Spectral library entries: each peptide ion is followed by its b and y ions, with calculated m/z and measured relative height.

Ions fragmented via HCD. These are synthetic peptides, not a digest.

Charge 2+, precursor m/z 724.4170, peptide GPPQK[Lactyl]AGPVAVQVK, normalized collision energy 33
147.113 16 y1
155.081 53 b2
246.181 14 y2
252.134 12 b3
374.240 16 y3
380.193 19 b4
403.214 1 b8++
452.748 3 b9++
473.308 15 y4
488.267 2 b10++
544.345 20 y5
580.309 26 b5
598.854 2 y11++
647.380 18 y12++
651.346 18 b6
695.906 23 y13++
708.367 8 b7
740.466 22 y7
797.488 60 y8
868.525 58 y9
904.489 6 b9
975.526 8 b10
1068.641 34 y10
1074.594 5 b11
1196.700 9 y11
1202.653 4 b12
1293.753 100 y12

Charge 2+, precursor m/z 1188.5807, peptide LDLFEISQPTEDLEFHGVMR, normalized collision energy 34
175.119 30 y1
229.118 18 b2
342.202 23 b3
618.313 15 b5
667.314 10 y11++
746.377 17 y6
988.503 23 y8
1103.530 18 y9
1430.673 100 y12
1645.764 26 y14

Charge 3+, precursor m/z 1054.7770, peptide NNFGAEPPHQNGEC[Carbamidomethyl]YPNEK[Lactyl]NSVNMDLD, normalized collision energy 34
134.045 7 y1
229.093 100 b2
247.129 41 y2
376.162 50 b3
433.183 15 b4
504.220 25 b5
633.263 13 b6
964.427 18 b9

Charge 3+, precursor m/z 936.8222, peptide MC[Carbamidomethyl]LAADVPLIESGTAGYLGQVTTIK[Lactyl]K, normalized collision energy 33
147.113 27 y1
347.229 85 y2
460.313 20 y3
561.361 38 y4
662.408 44 y5
761.477 19 y6
858.385 5 b8
889.535 9 y7
946.557 100 y8
1024.567 6 y19++
1059.641 47 y9
1222.704 16 y10
1279.726 57 y11
1300.628 11 b12
1350.763 14 y12
1451.810 6 y13
1508.832 7 y14
1595.864 5 y15
1724.906 7 y16

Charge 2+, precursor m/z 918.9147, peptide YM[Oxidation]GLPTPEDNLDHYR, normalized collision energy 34
175.119 31 y1
311.106 35 b2
338.182 12 y2
368.127 75 b3
475.241 46 y3
481.212 6 b4
579.762 12 y9++
678.813 6 y11++
679.312 6 b6
817.395 24 y6
932.422 7 y7
1158.517 38 y9
1356.618 100 y11
1526.723 6 y13

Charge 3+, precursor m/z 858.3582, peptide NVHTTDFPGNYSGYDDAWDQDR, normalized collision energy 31
175.119 70 y1
214.119 2 b2
290.146 9 y2
351.178 18 b3
360.159 7 y5++
418.204 42 y3
452.225 18 b4
485.225 5 b9++
533.231 40 y4
542.246 6 b10++
553.273 9 b5
623.778 12 b11++
667.294 16 b12++
668.300 24 b6
719.311 56 y5
790.348 35 y6
815.368 100 b7
879.853 8 y15++
905.375 44 y7
969.442 19 b9
1020.402 74 y8
1083.485 27 b10
1180.478 4 y20++
1183.465 21 y9
1240.487 32 y10
1246.549 8 b11
1327.519 34 y11
1390.602 2 b13

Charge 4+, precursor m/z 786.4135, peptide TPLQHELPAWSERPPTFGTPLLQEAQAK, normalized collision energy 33
147.113 30 y1
199.108 11 b2
218.150 38 y2
312.192 7 b3
346.208 13 y3
353.680 9 b6++
410.222 7 b7++
417.246 29 y4
440.250 15 b4
458.748 6 b8++
499.287 58 y9++
546.288 30 y5
577.309 10 b5
614.316 5 b16+++
674.347 58 y6
706.352 33 b6
719.376 5 y19+++
787.431 100 y7
819.436 66 b7
900.515 26 y8
920.971 13 b16++
942.005 7 y17++
944.487 7 y25+++
985.521 21 y18++
987.526 27 b9
994.505 10 b17++
997.568 63 y9
1023.016 33 b18++
1073.539 34 b19++
1078.560 5 y19++
1114.079 9 y20++
1162.605 11 y21++
1178.608 10 b21++

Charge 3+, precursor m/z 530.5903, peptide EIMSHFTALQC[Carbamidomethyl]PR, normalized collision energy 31
136.589 2 y2++
175.119 34 y1
216.605 2 y3++
243.134 16 b2
272.172 35 y2
280.634 2 y4++
337.176 4 y5++
373.171 4 b6++
432.202 53 y3
459.213 1 b8++
560.261 100 y4
565.282 11 y9++
598.265 1 b5
608.798 4 y10++
673.345 22 y5
674.318 23 y11++
730.860 1 y12++
744.382 19 y6
845.430 19 y7
917.419 5 b8
992.498 12 y8
1030.503 1 b9
1129.557 1 y9
1216.589 2 y10

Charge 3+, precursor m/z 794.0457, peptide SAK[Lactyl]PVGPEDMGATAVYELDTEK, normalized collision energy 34
147.113 29 y1
159.076 7 b2
276.155 7 y2
355.198 4 b7++
359.193 100 b3
377.203 20 y3
456.245 6 b4
492.230 28 y4
555.314 17 b5
605.314 28 y5
612.335 13 b6
734.357 29 y6
897.420 76 y7
953.457 13 b9
996.488 46 y8
1002.467 4 b19++
1011.472 5 y19++
1067.526 36 y9
1084.498 4 b10
1168.573 30 y10
1212.557 6 b12
1239.610 10 y11
1296.632 21 y12

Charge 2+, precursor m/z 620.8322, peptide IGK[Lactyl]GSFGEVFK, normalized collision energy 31
147.113 25 y1
171.113 16 b2
258.145 30 b5++
294.181 38 y2
360.190 2 b7++
371.229 41 b3
393.250 16 y3
407.211 2 y7++
424.711 1 b8++
428.250 2 b4
515.282 1 b5
522.292 4 y4
535.779 20 y9++
547.779 1 b10++
564.290 4 y10++
579.314 18 y5
662.351 1 b6
719.372 1 b7
726.382 18 y6
813.414 24 y7
848.415 4 b8
870.436 100 y8
947.483 1 b9
1070.552 11 y9
1094.552 1 b10
1127.573 43 y10

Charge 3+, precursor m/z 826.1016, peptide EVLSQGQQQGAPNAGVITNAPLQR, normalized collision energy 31
175.119 100 y1
229.118 26 b2
257.161 7 y4++
303.178 7 y2
342.202 8 b3
400.225 11 y7++
429.234 6 b4
513.314 60 y4
557.293 19 b5
584.352 13 y5
675.878 17 y13++
698.394 24 y6
739.907 3 y15++
742.373 17 b7
799.442 46 y7
870.432 12 b8
912.526 58 y8
960.506 1 y19++
998.490 18 b9
1011.595 5 y9
1068.616 12 y10
1124.593 4 y22++
1126.549 18 b11
1139.653 3 y11
1174.127 4 y23++
1223.601 2 b12
1253.696 3 y12
1350.749 17 y13
1478.807 4 y15
1564.771 1 b16

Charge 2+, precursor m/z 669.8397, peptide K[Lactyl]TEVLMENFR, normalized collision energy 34
175.119 23 y1
302.171 34 b2
322.187 5 b5++
322.187 5 y2
431.214 30 b3
436.230 16 y3
452.228 1 b7++
509.250 2 b8++
530.282 7 b4
565.273 19 y4
643.366 1 b5
696.313 53 y5
809.397 81 y6
908.466 54 y7
1037.508 100 y8
1138.556 60 y9

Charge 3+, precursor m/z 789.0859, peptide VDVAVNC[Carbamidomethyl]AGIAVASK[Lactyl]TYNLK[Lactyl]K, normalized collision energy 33
147.113 37 y1
215.103 37 b2
314.171 47 b3
347.229 61 y2
385.208 59 b4
460.313 24 y3
484.277 19 b5
519.795 5 y7++
563.311 7 y8++
574.356 37 y4
598.320 8 b6
598.830 4 y9++
683.882 5 y11++
737.419 50 y5
764.395 20 b15++
829.387 4 b8
838.467 100 y6
886.409 3 b9
941.491 4 y16++
1038.583 29 y7
1125.615 79 y8
1196.652 72 y9
1295.721 22 y10
1366.758 32 y11
1479.842 4 y12
1536.863 7 y13